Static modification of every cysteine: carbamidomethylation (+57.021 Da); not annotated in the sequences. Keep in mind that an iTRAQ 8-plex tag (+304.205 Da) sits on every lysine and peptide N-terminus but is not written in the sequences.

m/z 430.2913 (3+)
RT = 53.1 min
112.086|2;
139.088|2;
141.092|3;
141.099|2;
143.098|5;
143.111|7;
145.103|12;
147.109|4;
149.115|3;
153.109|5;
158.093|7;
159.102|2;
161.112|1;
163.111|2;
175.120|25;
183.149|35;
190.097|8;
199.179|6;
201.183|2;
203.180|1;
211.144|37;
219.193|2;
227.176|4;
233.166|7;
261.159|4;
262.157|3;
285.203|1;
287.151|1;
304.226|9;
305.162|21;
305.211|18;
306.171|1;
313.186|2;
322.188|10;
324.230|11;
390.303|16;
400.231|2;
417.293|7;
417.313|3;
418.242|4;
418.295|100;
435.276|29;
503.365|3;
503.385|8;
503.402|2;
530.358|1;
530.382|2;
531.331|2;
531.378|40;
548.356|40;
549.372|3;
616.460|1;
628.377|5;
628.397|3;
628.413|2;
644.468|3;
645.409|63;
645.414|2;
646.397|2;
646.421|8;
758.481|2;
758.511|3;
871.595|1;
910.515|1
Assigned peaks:
175.12 → y1
322.19 → y2
435.28 → y3
548.36 → y4
645.41 → y5
758.48 → y6
418.30 → b1
531.38 → b2
644.47 → b3
158.09 → y1-NH3
305.16 → y2-NH3
418.24 → y3-NH3
531.33 → y4-NH3
628.38 → y5-NH3
390.30 → a1
503.39 → a2
616.46 → a3
183.15 → int LP-CO
199.18 → int LL-CO
211.14 → int LP
227.18 → int LL
233.17 → int IF-CO
261.16 → int IF
324.23 → int LLP
112.09 → imm R-NH3
305.21 → whole tag
Leading candidate: LLLPLIFR (confidence 99%)
Molecular formula: C57[13C]7H109N14[15N]O12
From protein: Anion exchange protein (SLC4A1, A0ABI7ZBZ1)
Location: 921-928
Species: Felis catus
Neutral mass: 1287.852 Da
Residues whose order the peaks leave open: none

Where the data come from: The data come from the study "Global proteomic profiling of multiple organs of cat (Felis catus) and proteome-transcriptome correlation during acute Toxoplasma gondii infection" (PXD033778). The specimen is from Felis catus. Conditions of this sample: time: 7 days post-infection. Digestion was done with trypsin. MS instrument: TripleTOF 5600.